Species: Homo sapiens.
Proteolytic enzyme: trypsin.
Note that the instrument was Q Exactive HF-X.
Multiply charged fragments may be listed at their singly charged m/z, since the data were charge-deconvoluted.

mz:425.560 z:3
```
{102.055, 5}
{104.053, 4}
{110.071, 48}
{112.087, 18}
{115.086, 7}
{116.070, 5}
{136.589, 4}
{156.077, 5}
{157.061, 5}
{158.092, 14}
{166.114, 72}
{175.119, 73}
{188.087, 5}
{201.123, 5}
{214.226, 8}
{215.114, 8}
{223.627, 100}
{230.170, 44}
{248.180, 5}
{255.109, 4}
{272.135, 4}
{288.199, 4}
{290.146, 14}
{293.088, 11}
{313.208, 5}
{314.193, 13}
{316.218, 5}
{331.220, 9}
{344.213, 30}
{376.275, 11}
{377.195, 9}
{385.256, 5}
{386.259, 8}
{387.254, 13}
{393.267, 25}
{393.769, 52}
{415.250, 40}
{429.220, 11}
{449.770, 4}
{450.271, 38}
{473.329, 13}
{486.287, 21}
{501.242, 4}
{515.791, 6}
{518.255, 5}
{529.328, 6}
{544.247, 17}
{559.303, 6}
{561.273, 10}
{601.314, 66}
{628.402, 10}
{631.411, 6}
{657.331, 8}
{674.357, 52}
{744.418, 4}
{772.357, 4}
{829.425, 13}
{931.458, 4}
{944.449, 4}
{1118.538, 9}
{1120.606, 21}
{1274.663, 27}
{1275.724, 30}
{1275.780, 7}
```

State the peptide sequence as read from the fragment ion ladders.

The precursor has m/z 425.560 and charge 3+, which gives a neutral mass of 1273.658 Da.

The y series goes from the C-terminus, and its starting value is water plus a proton (19.018):
y1 175.119: +156.101 = R
y2 331.220: +156.101 = R
y4 561.273: +230.053 = maybe D + D
y5 674.357: +113.084 = L/I
y? 931.458: +257.101 = perhaps A + W, or C(+57.02) + P, or E + Q (order unknown)
Intact peptide (MH+) less the final y ion: 343.21 = N with the terminal +229.16

From the N-terminus, the b series, with one proton (1.007) as its origin:
b1 344.213: +343.206 = N with the terminal +229.16
b2 415.250: +71.037 = A
b3 486.287: +71.037 = A
b4 601.314: +115.027 = D
b6 829.425: +228.111 = perhaps D + L/I, or E + V, or M + P (order unknown)
b7 944.449: +115.024 = D
From the last b ion to the whole peptide (MH+, less water): 312.21 = maybe R + R

From b 829.425, y 561.273 and the neutral mass: 115.03 = D

The peptide comes out as [+229.1629]-NAADLDDRR, calculated mass 1273.658 Da. These steps cannot tell L from I.

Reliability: firm
What each peak is:
ion	m/z
y3 2+	223.627
y1	175.119
y2 2+	166.114
b4	601.314
y5	674.357
tag ion	230.170
b2	415.250
b1	344.213
precursor	1274.663
b3	486.287
imm(R-NH3)	112.087
y4-NH3	544.247
y1-NH3	158.092
y2-NH3	314.193
a2	387.254
b6	829.425
y3-NH3	429.220
y4	561.273
y2	331.220
y5-NH3	657.331
y3-NH3 2+	215.114
y2-H2O	313.208
a1	316.218
y8	931.458
y6-NH3	772.357
b7	944.449
y4-H2O 2+	272.135